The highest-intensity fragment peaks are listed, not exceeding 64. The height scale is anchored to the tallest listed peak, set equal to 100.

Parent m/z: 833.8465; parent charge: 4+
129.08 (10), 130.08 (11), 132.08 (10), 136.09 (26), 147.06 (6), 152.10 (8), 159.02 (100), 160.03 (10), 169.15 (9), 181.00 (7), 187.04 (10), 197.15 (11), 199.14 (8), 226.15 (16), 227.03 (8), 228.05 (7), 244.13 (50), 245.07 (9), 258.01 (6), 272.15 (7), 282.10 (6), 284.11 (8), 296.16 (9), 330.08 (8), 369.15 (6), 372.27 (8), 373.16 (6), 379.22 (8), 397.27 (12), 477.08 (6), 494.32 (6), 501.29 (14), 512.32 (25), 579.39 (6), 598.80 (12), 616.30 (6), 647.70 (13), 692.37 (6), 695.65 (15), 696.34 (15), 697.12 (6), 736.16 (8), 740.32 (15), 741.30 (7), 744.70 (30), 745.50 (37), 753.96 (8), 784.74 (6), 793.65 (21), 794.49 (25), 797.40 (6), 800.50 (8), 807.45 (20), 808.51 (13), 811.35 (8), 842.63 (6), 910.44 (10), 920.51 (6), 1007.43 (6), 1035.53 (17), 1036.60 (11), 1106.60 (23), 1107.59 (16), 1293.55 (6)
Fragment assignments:
- 147.06: y1
- 244.13: y2
- 372.27: y3
- 501.29: y4
- 616.30: y5
- 745.50: y6
- 794.49: y12++
- 197.15: b2
- 296.16: b3
- 579.39: b6
- 692.37: b7
- 807.45: b8
- 920.51: b9
- 1035.53: b10
- 1106.60: b11
- 129.08: y1-H2O
- 130.08: y1-NH3
- 226.15: y2-H2O
- 169.15: a2
- 494.32: a5
- 159.02: imm W
- 808.51: b8 isotope
- 1036.60: b10 isotope
- 1107.59: b11 isotope
Assignment: VPVPEGLDLDAWINEPPS[Phospho]DS[Phospho]ES[Phospho]EDEKPK
Conf.: 99%
Elemental formula: C135H209N32O60P3; Monoisotopic mass: 3331.3500 Da; Precursor error: +2.1 ppm; Explained intensity: 52%; Bond coverage: 15 of 27; Organism: Mus musculus; Observed mass: 3331.357 Da

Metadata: The sample under study is from Mus musculus. The mass spectrometer used for acquisition was Orbitrap Fusion Lumos. Fragments were measured at unit resolution, so match them within 0.5 m/z.